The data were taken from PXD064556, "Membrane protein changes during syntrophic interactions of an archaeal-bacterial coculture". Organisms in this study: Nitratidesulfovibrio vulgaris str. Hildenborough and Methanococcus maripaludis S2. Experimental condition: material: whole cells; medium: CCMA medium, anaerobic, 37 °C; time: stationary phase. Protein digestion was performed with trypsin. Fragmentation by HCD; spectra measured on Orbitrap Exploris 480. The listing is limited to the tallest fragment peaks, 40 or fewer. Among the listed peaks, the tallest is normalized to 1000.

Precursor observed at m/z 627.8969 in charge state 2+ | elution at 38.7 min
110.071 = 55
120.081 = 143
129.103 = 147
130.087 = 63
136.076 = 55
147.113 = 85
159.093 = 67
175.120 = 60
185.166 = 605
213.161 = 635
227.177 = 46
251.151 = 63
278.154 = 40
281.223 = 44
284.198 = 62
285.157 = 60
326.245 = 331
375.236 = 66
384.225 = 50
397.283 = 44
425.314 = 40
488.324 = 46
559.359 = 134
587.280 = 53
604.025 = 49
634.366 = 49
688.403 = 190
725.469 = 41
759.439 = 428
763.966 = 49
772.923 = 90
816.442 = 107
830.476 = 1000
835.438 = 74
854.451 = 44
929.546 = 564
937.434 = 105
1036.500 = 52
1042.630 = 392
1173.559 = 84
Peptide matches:
1. VLLVAAEALSLR (high, 99%)
Formula: C57H103N15O16; Error: +6.8 ppm; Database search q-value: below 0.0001; From protein: Beta-ketoacyl-[acyl-carrier-protein] synthase III (fabH, Q72CS6); Position in protein: 136-147; Taxon: Nitratidesulfovibrio vulgaris; Stretches of unproven order: V1-L2, S10-L11
Interpreted peaks: [(175.120, "y1"), (185.166, "a2"), (213.161, "b2"), (227.177, "LL internal"), (284.198, "LVA internal"), (326.245, "b3"), (375.236, "y3"), (397.283, "LLVA internal"), (425.314, "b4"), (488.324, "y4"), (559.359, "y5"), (688.403, "y6"), (759.439, "y7"), (830.476, "y8"), (929.546, "y9"), (1042.630, "y10")]